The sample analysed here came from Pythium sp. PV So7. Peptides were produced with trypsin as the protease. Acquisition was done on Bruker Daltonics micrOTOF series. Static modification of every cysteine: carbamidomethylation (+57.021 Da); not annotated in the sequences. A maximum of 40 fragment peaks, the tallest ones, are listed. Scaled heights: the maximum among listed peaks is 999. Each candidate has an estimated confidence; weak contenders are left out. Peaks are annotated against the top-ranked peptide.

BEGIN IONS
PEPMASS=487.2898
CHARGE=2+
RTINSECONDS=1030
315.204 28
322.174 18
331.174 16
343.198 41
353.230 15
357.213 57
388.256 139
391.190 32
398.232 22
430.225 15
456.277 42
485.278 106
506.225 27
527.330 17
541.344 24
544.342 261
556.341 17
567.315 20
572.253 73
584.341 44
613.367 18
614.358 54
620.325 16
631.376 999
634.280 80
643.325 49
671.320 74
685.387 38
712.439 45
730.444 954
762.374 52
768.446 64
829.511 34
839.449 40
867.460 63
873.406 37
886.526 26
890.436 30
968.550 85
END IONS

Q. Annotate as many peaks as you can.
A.
* 315.204 = a4
* 343.198 = b4
* 357.213 = y7-NH3 2+
* 388.256 = y3
* 430.225 = b5
* 544.342 = y5
* 613.367 = y6-H2O
* 614.358 = y6-NH3
* 631.376 = y6
* 712.439 = y7-H2O
* 730.444 = y7
* 829.511 = y8
* 886.526 = y9

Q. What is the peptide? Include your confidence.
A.
* SGVVSGVLQK (0.99)

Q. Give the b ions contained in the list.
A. b4 and b5.

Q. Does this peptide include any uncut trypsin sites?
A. Missed cleavages: none.

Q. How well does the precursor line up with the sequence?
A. A theoretical m/z of 487.2875 puts the error at +4.8 ppm.